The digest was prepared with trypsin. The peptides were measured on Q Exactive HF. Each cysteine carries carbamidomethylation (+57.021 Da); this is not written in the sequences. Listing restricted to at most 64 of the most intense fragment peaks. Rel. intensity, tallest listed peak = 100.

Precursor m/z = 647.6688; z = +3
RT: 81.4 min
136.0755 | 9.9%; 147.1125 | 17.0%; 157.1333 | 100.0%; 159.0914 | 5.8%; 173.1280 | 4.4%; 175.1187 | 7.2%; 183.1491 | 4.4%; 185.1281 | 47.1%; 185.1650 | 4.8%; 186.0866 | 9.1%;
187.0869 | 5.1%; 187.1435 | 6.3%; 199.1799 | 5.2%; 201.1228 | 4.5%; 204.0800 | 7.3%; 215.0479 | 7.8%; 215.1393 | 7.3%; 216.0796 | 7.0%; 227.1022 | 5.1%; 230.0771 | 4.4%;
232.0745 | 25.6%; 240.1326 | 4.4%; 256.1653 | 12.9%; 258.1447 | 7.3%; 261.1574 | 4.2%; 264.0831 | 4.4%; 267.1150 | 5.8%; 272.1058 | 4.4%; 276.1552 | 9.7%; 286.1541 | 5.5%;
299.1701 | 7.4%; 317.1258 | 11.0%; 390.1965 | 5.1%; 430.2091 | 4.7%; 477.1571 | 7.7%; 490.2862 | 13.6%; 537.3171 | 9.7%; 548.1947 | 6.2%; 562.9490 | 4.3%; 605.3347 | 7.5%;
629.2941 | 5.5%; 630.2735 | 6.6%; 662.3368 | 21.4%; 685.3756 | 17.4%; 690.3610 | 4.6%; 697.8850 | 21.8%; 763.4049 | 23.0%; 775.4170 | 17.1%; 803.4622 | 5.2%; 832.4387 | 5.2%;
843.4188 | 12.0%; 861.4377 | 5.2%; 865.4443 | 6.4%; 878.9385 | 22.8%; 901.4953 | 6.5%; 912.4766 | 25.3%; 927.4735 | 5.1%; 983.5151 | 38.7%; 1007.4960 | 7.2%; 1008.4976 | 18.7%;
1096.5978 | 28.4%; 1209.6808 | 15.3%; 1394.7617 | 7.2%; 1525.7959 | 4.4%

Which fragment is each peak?
y1 at 147.11 | y2 at 276.16 | y4 at 490.29 | y6 at 662.34 | y7 at 775.42 | y8 at 912.48 | y9 at 983.52 | y10 at 1096.60 | y11 at 1209.68 | y13 at 1394.76 | y13^2 at 697.89 | y14 at 1525.80 | y14^2 at 763.40 | y15^2 at 843.42 | y16^2 at 878.94 | b2 at 185.13 | b3 at 256.17 | y2-H2O at 258.14 | a2 at 157.13 | GQ internal at 186.09 | TL-CO internal at 187.14 | AC-CO internal at 204.08 | TL internal at 215.14 | AC internal at 232.07 | GQI internal at 299.17 | MGQ internal at 317.13 | MGQI internal at 430.21 | CMGQ internal at 477.16

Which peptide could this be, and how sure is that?
AIACMGQIIAHLGDTLEK (0.99)

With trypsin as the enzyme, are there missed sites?
No missed sites.

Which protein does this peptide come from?
TATA-binding protein interacting (TIP20) domain-containing protein (A0A7M7G789), residues 590 to 607.